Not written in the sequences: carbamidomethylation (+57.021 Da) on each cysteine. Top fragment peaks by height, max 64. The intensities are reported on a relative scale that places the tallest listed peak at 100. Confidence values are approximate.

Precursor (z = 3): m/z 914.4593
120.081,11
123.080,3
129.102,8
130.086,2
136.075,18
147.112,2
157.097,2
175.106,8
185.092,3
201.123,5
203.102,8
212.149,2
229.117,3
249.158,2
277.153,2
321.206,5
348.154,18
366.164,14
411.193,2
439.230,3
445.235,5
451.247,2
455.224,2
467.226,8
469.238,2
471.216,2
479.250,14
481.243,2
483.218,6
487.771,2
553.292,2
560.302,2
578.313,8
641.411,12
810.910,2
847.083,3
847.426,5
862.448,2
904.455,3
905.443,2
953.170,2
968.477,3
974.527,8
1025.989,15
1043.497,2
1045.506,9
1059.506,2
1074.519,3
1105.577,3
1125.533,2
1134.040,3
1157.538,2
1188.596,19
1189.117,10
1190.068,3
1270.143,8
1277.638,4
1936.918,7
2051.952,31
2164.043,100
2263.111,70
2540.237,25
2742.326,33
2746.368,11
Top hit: TTYLVLDEADRMLDMGFEPQIRK - 99%
Modified residues: none
Molecular formula: C120H193N31O38S2
Calculated monoisotopic mass: 2740.3564 Da
Matched intensity: 66%
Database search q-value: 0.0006
Residues whose order the peaks leave open: E8-D10, M12-D14, G16-E18, P19-R22
Fragment assignments:
- y1, 147.112
- y5, 641.411
- y5^2, 321.206
- y8, 974.527
- y8^2, 487.771
- y9, 1105.577
- y9^2, 553.292
- y13^2, 810.910
- y16^2, 968.477
- y17^2, 1025.989
- y18, 2164.043
- y19, 2263.111
- y20^2, 1188.596
- y21^2, 1270.143
- b2, 203.102
- b3, 366.164
- b4, 479.250
- b5, 578.313
- b11, 1277.638
- y1-H2O, 129.102
- y1-NH3, 130.086
- b2-H2O, 185.092
- b3-H2O, 348.154
- b5-H2O, 560.302
- a2, 175.106
- LD-CO internal, 201.123
- LD internal, 229.117
- YL-CO internal, 249.158
- YL internal, 277.153
- imm F, 120.081
- imm Y, 136.075

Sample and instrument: Species listed for the study: Homo sapiens and Mus musculus. Recorded for this sample: method: HCD, Orbitrap MS/MS peak list (MaxQuant). The digestion used trypsin. Multiply charged fragments may be listed at their singly charged m/z, since the data were charge-deconvoluted.